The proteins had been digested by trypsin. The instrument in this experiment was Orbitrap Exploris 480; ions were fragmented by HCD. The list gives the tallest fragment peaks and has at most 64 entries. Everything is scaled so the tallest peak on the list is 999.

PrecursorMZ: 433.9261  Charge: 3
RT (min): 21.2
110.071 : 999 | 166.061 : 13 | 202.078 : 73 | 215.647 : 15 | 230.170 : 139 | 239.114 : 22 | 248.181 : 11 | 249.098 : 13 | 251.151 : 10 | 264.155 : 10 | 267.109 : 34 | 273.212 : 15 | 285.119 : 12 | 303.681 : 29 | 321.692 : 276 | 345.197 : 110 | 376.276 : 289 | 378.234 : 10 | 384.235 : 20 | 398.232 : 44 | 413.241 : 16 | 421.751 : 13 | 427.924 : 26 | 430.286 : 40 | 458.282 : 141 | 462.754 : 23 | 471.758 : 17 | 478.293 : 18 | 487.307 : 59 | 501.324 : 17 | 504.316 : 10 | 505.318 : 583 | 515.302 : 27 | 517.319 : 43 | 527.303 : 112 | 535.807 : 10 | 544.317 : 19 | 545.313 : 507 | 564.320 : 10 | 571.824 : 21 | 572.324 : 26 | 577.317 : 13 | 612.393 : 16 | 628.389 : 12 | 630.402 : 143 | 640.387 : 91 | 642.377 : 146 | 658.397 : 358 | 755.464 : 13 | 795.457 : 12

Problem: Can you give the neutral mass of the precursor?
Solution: The calculation (m/z − 1.00728) × 3 returns 1298.756 Da.

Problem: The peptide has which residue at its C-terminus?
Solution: That is lysine (K).

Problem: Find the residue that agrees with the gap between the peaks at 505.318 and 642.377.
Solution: The residue mass of histidine (H) is 137.059, which matches the gap of 137.059.

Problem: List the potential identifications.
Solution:
1. [+229.1629]-DISLHEK[+229.1629] 99%

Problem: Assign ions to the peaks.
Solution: {"immonium H": 110.071, "cleaved tag": 230.170, "internal-HE-CO": 239.114, "internal-HE-H2O": 249.098, "internal-LH": 251.151, "internal-HE": 267.109, "y3^2": 321.692, "b1": 345.197, "y1": 376.276, "y4^2": 378.234, "b5^2": 398.232, "y5-NH3^2": 413.241, "y5^2": 421.751, "precursor-H2O^3": 427.924, "a2": 430.286, "b2": 458.282, "b6^2": 462.754, "y6^2": 478.293, "y2-H2O": 487.307, "y2": 505.318, "a3": 517.319, "b3-H2O": 527.303, "b3": 545.313, "a4": 630.402, "b4-H2O": 640.387, "y3": 642.377, "b4": 658.397, "y4": 755.464, "b5": 795.457}